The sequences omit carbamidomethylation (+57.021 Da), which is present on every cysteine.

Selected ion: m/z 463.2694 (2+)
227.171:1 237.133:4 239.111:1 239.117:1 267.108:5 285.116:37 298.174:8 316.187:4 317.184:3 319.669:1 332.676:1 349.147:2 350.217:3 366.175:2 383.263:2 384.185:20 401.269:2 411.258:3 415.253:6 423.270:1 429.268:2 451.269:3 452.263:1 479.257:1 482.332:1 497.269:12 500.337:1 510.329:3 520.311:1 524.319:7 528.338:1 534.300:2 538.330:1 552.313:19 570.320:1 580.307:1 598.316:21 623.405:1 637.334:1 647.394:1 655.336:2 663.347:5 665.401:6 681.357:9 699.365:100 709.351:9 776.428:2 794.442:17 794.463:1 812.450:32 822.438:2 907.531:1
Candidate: ILTTLVHE
Confidence: very strong, 99%
Modifications: none; Molecular formula: C42H72N10O13; Precursor error: -4.1 ppm; Matched intensity: 77%; Bonds covered: 6 of 7; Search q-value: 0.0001; Precursor neutral mass: 924.524 Da; Specificity: one end was not made by the enzyme; Order not shown by the fragments: H7-E8
Marked peaks:
| m/z | ion |
|---|---|
| 227.171 | b2 |
| 237.133 | internal VH |
| 267.108 | y2-18 |
| 285.116 | y2 |
| 298.174 | internal LTT-18 |
| 316.187 | internal LTT |
| 350.217 | internal LVH |
| 366.175 | y3-18 |
| 384.185 | y3 |
| 411.258 | b4-18 |
| 415.253 | internal TTLV |
| 429.268 | b4 |
| 479.257 | y4-18 |
| 497.269 | y4 |
| 580.307 | y5-18 |
| 598.316 | y5 |
| 623.405 | b6-18 |
| 681.357 | y6-18 |
| 699.365 | y6 |
| 794.442 | y7-18 |
| 812.450 | y7 |

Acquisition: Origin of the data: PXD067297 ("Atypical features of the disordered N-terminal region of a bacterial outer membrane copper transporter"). Biological source: Caulobacter vibrioides NA1000. For digestion, trypsin was used. Spectra from timsTOF Pro.